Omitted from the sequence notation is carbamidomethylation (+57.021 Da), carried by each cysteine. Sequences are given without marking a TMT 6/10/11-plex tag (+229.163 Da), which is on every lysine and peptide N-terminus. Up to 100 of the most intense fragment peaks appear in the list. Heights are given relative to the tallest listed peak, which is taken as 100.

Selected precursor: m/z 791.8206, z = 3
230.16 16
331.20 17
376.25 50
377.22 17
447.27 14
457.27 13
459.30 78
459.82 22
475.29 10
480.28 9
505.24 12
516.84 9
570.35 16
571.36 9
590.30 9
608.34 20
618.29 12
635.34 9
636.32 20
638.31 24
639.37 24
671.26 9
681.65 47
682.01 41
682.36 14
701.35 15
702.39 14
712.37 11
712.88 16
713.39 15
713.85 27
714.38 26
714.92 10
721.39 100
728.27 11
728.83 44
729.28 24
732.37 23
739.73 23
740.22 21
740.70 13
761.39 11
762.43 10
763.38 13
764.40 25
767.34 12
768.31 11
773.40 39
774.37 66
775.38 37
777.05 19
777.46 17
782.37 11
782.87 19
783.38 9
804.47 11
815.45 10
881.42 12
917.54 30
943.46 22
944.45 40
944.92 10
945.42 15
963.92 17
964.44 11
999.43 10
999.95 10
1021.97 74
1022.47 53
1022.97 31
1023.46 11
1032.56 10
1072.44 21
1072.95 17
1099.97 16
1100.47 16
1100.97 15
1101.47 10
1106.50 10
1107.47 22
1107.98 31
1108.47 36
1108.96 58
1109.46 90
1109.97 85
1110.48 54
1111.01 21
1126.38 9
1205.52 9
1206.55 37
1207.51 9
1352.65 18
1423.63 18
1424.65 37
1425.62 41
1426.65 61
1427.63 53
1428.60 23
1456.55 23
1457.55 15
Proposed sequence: TPKGPSSVEDIKAK (confidence 90%)
Chemical formula: C95[13C]16H189N21[15N]4O30; Error: -2.1 ppm; Matched intensity: 17%; Order not fixed by the main ion series: P2-E9
Explained peaks:
y1: 376.25
y2: 447.27
y3: 804.47
y4: 917.54
y4^2: 459.30
y5: 1032.56
y13^2: 1021.97
y13^3: 682.01
b1: 331.20
b9^2: 671.26
b10^2: 728.83
b13^2: 999.95
y1 13C: 377.22

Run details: The study covers Homo sapiens and Bos taurus. Digestion of the proteins employed trypsin. Instrument and fragmentation method: Orbitrap Fusion Lumos, CID. Low-resolution MS/MS; allow 0.5 m/z on fragment masses.